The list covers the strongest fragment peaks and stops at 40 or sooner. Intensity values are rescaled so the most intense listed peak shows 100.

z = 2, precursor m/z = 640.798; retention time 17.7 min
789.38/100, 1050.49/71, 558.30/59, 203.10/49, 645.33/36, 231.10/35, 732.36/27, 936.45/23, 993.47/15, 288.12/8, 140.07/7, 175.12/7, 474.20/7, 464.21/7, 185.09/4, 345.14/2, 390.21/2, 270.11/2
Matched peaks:
ion	m/z
y1	175.12
int(SP)	185.09
a2	203.10
b2	231.10
b3-H2O	270.11
b3	288.12
b4	345.14
y4	390.21
b5-H2O	474.20
y6	558.30
y7	645.33
y8	732.36
y9	789.38
y10	936.45
y11	993.47
y12	1050.49
Top hit: TEGGFGSSPAGGTR (almost certain, 99%)
Theoretical neutral mass: 1279.5793 Da
Share of listed intensity explained: 97%
Bond coverage: 9 of 13
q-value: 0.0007
Precursor neutral mass: 1279.581 Da
Stretches of unproven order: T1-E2, P9-A10, G11-T13

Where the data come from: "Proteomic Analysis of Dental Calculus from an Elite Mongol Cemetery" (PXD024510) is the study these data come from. The sample: organism: Homo sapiens; material: dental calculus (archaeological); extract: SP3 protein extraction, trypsin digest. Protein cleavage by trypsin. These spectra were measured on Q Exactive.